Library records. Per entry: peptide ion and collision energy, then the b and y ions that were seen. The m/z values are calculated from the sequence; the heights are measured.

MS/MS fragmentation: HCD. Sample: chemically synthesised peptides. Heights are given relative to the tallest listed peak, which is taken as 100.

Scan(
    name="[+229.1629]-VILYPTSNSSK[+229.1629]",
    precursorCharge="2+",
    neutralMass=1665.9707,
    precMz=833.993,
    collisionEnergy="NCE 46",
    mass_to_charge=[329.239, 376.276, 442.323, 463.308, 550.340, 555.407, 664.383, 718.470, 751.415, 852.462, 949.515],
    rel_int=[100.0, 9.0, 62.0, 7.0, 6.0, 20.0, 3.0, 3.0, 4.0, 2.0, 5.0],
    assignment=["b1", "y1", "b2", "y2", "y3", "b3", "y4", "b4", "y5", "y6", "y7"]
)

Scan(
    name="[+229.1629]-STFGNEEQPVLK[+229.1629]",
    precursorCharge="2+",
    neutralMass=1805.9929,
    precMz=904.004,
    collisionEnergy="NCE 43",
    mass_to_charge=[317.202, 376.276, 418.250, 489.360, 536.316, 565.318, 588.428, 622.340, 685.481, 736.383, 865.425, 994.468, 1122.526],
    rel_int=[100.0, 89.0, 78.0, 54.0, 3.0, 40.0, 8.0, 44.0, 34.0, 68.0, 50.0, 36.0, 14.0],
    assignment=["b1", "y1", "b2", "y2", "y7²⁺", "b3", "y3", "b4", "y4", "b5", "b6", "b7", "b8"]
)

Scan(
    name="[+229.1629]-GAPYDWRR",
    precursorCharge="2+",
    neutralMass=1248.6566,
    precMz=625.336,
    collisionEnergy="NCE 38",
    mass_to_charge=[175.119, 287.192, 331.220, 358.229, 446.725, 455.282, 482.243, 517.299, 538.280, 618.345, 733.372, 892.442, 919.451, 1075.552],
    rel_int=[100.0, 13.0, 2.0, 38.0, 3.0, 1.0, 1.0, 30.0, 22.0, 9.0, 90.0, 3.0, 7.0, 15.0],
    assignment=["y1", "b1", "y2", "b2", "y6²⁺", "b3", "y7²⁺", "y3", "b7²⁺", "b4", "b5", "y6", "b6", "b7"]
)

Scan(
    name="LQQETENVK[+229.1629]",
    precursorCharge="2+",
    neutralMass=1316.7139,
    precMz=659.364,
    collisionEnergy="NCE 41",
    mass_to_charge=[242.150, 370.208, 376.276, 475.344, 589.387, 718.430, 819.477, 948.520, 1076.578],
    rel_int=[36.0, 9.0, 100.0, 36.0, 48.0, 25.0, 33.0, 18.0, 10.0],
    assignment=["b2", "b3", "y1", "y2", "y3", "y4", "y5", "y6", "y7"]
)

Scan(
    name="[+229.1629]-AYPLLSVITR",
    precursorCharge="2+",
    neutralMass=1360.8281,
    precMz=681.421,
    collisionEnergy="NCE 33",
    mass_to_charge=[175.119, 276.167, 301.207, 389.251, 449.790, 464.271, 488.319, 531.321, 561.323, 575.351, 674.407, 688.435, 787.492, 801.519, 874.524, 898.572, 973.592, 1061.635, 1086.676, 1187.724],
    rel_int=[53.0, 7.0, 91.0, 4.0, 3.0, 100.0, 3.0, 6.0, 2.0, 9.0, 17.0, 6.0, 11.0, 3.0, 12.0, 60.0, 12.0, 23.0, 8.0, 6.0],
    assignment=["y1", "y2", "b1", "y3", "y8²⁺", "b2", "y4", "y9²⁺", "b3", "y5", "b4", "y6", "b5", "y7", "b6", "y8", "b7", "y9", "b8", "b9"]
)

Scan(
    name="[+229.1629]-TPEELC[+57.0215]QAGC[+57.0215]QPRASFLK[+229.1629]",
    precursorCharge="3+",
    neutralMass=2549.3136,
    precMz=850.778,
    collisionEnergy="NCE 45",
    mass_to_charge=[331.218, 376.276, 489.360, 524.329, 557.313, 636.428, 686.356, 723.460, 732.403, 794.497, 799.440, 959.471, 997.511, 1047.651, 1087.529, 1110.559, 1392.762, 1463.799, 1751.888],
    rel_int=[100.0, 97.0, 33.0, 6.0, 32.0, 18.0, 79.0, 24.0, 7.0, 24.0, 35.0, 15.0, 3.0, 10.0, 7.0, 3.0, 6.0, 8.0, 4.0],
    assignment=["b1", "y1", "y2", "y7²⁺", "b3", "y3", "b4", "y4", "y11²⁺", "y5", "b5", "b6", "y15²⁺", "y7", "b7", "y17²⁺", "y10", "y11", "y13"]
)

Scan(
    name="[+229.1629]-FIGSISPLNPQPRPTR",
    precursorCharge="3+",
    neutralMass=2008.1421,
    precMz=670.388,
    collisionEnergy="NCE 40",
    mass_to_charge=[175.119, 313.690, 373.219, 377.239, 377.720, 426.246, 483.267, 490.323, 547.344, 588.336, 626.373, 631.852, 634.376, 688.394, 731.910, 747.460, 754.432, 760.421, 816.963, 818.972, 851.485, 965.528, 1044.629, 1078.612, 1175.664, 1262.696],
    rel_int=[53.0, 9.0, 25.0, 57.0, 2.0, 22.0, 6.0, 28.0, 34.0, 17.0, 10.0, 10.0, 100.0, 5.0, 5.0, 35.0, 3.0, 13.0, 11.0, 3.0, 19.0, 5.0, 6.0, 2.0, 7.0, 4.0],
    assignment=["y1", "y5²⁺", "y3", "b1", "y6²⁺", "y7²⁺", "y8²⁺", "b2", "b3", "y10²⁺", "y5", "y11²⁺", "b4", "y12²⁺", "y13²⁺", "b5", "y6", "y14²⁺", "y15²⁺", "b13²⁺", "y7", "y8", "b8", "y9", "y10", "y11"]
)

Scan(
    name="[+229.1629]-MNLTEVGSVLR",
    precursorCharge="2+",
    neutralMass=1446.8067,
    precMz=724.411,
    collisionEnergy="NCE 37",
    mass_to_charge=[175.119, 288.203, 361.211, 387.271, 474.303, 475.254, 531.325, 588.338, 630.393, 689.385, 759.436, 818.428, 860.484, 917.496, 973.568, 974.518, 1061.550, 1087.611, 1160.618, 1273.702],
    rel_int=[100.0, 9.0, 47.0, 5.0, 4.0, 48.0, 17.0, 32.0, 52.0, 27.0, 16.0, 85.0, 37.0, 27.0, 23.0, 24.0, 40.0, 52.0, 18.0, 21.0],
    assignment=["y1", "y2", "b1", "y3", "y4", "b2", "y5", "b3", "y6", "b4", "y7", "b5", "y8", "b6", "y9", "b7", "b8", "y10", "b9", "b10"]
)

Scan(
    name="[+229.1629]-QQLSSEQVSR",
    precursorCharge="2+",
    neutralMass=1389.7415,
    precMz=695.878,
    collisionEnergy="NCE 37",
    mass_to_charge=[175.119, 262.151, 358.229, 486.287, 489.278, 599.371, 686.403, 705.353, 773.435, 792.385, 902.478, 905.469, 1030.537, 1033.527, 1129.605, 1216.637],
    rel_int=[80.0, 20.0, 100.0, 80.0, 50.0, 50.0, 50.0, 20.0, 30.0, 50.0, 70.0, 40.0, 70.0, 70.0, 20.0, 40.0],
    assignment=["y1", "y2", "b1", "b2", "y4", "b3", "b4", "y6", "b5", "y7", "b6", "y8", "b7", "y9", "b8", "b9"]
)